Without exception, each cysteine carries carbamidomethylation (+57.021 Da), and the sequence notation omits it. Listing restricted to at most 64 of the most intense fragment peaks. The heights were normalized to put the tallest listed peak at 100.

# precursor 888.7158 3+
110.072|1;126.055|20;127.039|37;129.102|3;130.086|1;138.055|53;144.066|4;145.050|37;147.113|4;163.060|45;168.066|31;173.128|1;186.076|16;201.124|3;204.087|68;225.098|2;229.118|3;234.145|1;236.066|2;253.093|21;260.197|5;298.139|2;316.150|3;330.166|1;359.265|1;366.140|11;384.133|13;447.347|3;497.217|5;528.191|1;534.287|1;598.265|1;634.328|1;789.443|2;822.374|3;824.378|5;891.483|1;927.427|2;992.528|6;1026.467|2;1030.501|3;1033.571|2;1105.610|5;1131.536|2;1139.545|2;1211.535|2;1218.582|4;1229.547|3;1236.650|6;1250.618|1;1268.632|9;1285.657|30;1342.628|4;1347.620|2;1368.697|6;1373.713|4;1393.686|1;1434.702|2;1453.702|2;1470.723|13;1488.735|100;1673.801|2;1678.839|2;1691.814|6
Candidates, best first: {"DHMITN[Glycan:HexNAc2Hex6]NTVLK": 0.90}
Modified residues: an N-glycan of composition HexNAc2Hex6 on N6
Calculated monoisotopic mass: 2663.1253 Da
Precursor error: +0.1 ppm
Explained intensity: 61%
Backbone bonds with an ion: 7 of 10
Measured neutral mass: 2663.126 Da
Order taken from the database: D1-H2, N6-T8
Interpreted peaks: 110.072 = immonium H; 129.102 = y1-18; 130.086 = y1-17; 138.055 = HexNAc fragment; 144.066 = HexNAc fragment; 147.113 = y1; 168.066 = HexNAc-2H2O; 173.128 = int(TV-28); 186.076 = HexNAc-H2O; 201.124 = int(TV); 204.087 = HexNAc; 225.098 = a2; 253.093 = b2; 260.197 = y2; 359.265 = y3; 366.140 = HexHexNAc; 384.133 = b3; 497.217 = b4; 528.191 = Hex2HexNAc; 598.265 = b5; 789.443 = y7; 1026.467 = b9; 1033.571 = y9; 1139.545 = b10; 1285.657 = Y0; 1488.735 = Y1; 1691.814 = Y2

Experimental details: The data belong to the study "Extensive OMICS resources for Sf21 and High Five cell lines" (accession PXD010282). The study's record names Spodoptera frugiperda and Trichoplusia ni. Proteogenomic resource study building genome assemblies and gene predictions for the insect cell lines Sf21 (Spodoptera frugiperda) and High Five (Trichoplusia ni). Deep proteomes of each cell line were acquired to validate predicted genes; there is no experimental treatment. Sample conditions: strain: Sf21; material: cells; extract: tryptic peptides, high pH reversed-phase prefractionated; method: MaxQuant Andromeda peak list, HCD FTMS. Digestion enzyme: trypsin. Fragments with a clear isotope pattern were recalculated as singly charged ions.